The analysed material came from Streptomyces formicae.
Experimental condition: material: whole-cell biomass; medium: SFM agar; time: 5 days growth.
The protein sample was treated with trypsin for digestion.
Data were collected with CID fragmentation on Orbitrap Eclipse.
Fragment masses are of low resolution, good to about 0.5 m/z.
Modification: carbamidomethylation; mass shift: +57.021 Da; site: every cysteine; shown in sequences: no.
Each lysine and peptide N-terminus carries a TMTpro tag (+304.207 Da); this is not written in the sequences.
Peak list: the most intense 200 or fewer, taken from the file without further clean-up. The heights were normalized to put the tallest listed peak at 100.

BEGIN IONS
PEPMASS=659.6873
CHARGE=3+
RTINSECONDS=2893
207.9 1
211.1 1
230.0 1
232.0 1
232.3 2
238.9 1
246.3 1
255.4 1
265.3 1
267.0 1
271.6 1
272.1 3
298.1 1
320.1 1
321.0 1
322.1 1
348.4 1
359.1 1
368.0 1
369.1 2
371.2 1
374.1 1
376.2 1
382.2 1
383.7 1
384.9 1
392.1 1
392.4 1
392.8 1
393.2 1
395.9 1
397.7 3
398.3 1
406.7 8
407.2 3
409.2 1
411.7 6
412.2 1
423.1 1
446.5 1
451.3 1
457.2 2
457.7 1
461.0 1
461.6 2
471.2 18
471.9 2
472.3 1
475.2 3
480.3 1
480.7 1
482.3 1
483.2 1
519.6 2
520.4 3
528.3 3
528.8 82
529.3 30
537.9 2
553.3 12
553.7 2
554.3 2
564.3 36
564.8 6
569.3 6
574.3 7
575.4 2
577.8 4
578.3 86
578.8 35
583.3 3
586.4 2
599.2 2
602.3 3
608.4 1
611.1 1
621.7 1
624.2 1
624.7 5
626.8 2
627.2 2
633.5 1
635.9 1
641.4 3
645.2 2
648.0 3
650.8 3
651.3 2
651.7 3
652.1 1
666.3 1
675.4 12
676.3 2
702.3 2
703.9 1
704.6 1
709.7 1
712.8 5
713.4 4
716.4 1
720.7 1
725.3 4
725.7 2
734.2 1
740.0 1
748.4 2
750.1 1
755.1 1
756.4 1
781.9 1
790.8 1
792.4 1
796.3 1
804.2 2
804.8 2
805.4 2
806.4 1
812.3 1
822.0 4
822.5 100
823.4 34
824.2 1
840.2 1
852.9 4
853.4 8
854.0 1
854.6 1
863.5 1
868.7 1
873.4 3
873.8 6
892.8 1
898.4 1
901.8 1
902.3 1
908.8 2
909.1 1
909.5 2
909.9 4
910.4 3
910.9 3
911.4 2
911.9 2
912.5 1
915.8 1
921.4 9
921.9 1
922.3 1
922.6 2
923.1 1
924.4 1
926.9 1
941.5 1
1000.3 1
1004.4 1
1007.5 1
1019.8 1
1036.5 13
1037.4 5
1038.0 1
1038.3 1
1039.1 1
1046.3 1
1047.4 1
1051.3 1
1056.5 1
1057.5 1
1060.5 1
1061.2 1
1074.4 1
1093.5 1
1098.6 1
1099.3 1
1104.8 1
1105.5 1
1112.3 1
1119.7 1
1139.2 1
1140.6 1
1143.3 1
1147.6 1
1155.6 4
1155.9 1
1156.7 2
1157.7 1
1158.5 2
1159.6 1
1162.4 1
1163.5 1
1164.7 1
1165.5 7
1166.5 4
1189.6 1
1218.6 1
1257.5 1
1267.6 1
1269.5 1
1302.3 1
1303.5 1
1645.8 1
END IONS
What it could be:
1. AVVTHEDVPGDALHGR: 99%
Formula: C79[13C]7H138N24[15N]2O27 | Calculated mass: 1976.0400 Da | Bonds covered: 11 of 15 | Neutral mass: 1976.040 Da
Ions assigned: b5^2 = 406.7, y8^2 = 411.7, b6^2 = 471.2, b2 = 475.2, b7^2 = 528.8, y5 = 553.3, b8-H2O^2 = 569.3, b3 = 574.3, b3+i = 575.4, b8^2 = 578.3, y11^2 = 583.3, b9^2 = 626.8, b4 = 675.4, b4+i = 676.3, b11^2 = 712.8, y7 = 725.3, b12^2 = 748.4, y8 = 822.5, y8+i = 823.4, b14^2 = 873.4, y9 = 921.4, y10 = 1036.5, y10+i = 1037.4, b8 = 1155.6, y11 = 1165.5, y11+i = 1166.5